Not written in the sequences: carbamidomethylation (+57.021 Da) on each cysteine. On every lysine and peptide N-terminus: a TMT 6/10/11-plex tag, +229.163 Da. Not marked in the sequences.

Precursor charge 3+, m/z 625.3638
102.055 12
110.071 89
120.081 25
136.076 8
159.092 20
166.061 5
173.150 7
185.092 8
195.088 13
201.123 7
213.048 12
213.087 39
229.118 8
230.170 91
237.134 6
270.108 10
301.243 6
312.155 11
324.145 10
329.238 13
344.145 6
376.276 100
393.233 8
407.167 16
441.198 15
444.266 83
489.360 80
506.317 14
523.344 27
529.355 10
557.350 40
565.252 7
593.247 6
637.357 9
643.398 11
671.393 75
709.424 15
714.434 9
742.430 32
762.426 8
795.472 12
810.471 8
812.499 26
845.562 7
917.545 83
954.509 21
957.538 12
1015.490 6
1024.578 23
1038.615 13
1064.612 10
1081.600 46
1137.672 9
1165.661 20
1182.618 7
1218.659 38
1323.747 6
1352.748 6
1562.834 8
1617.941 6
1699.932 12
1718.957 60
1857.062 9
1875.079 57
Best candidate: TKNDFTWFK
Match confidence: secure
Error: -0.6 ppm
Order taken from the database: T1-D4
Ions assigned:
ion	m/z
y(1)	376.28
tag ion	230.17
b(4)	917.55
y(2)	523.34
imm(F)	120.08
imm(W)	159.09
b(6)	1165.66
y(3)	709.42
y(2)-NH3	506.32
y(5)	957.54
b(5)	1064.61
a(6)	1137.67
y(4)	810.47

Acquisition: Organism: Homo sapiens. Experimental condition: material: esophageal biopsy; multiplexed: Barrett's esophagus, paired adjacent normal and non-Barrett's control biopsies. Protease for the digest: trypsin. Data acquired on Q Exactive HF-X. Multiply charged fragments may be listed at their singly charged m/z, since the data were charge-deconvoluted.